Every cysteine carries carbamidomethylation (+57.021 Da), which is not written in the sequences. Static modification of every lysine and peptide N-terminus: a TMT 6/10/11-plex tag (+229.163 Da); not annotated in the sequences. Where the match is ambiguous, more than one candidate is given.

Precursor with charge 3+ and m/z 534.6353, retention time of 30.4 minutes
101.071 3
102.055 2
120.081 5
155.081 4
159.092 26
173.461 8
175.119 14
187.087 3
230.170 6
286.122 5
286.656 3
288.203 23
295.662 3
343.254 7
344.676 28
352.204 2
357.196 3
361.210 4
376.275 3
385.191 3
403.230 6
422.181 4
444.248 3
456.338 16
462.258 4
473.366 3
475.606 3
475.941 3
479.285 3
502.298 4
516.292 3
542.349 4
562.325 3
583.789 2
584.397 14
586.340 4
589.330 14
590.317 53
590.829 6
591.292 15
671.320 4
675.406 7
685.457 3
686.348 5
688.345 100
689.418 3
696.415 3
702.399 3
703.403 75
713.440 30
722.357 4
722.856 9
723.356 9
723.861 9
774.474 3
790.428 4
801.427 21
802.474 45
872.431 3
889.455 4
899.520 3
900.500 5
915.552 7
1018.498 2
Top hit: LIQEWNSVDLR
Estimated confidence: confident
Chemical formula: C69[13C]4H117N18[15N]O21
Mass error: +4.0 ppm
Matched intensity: 28%
Backbone bonds with an ion: 10 of 10
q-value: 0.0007
Peak identities:
175.119	y1
288.203	y2
403.230	y3
502.298	y4
589.330	y5
889.455	y7
1018.498	y8
343.254	b1
456.338	b2
584.397	b3
713.440	b4
899.520	b5
286.656	y5-17^2
686.348	y6-17
872.431	y7-17
696.415	b4-17
101.071	Imm-Q
102.055	Imm-E
159.092	Imm-W
230.170	tag ion

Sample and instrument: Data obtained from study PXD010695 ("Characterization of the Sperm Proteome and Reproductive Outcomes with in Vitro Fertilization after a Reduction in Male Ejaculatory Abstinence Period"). Sample species: Homo sapiens. Sample conditions: material: sperm from semen; clinical group: normal. Digested with trypsin. Instrument = Orbitrap Fusion; fragmentation = HCD.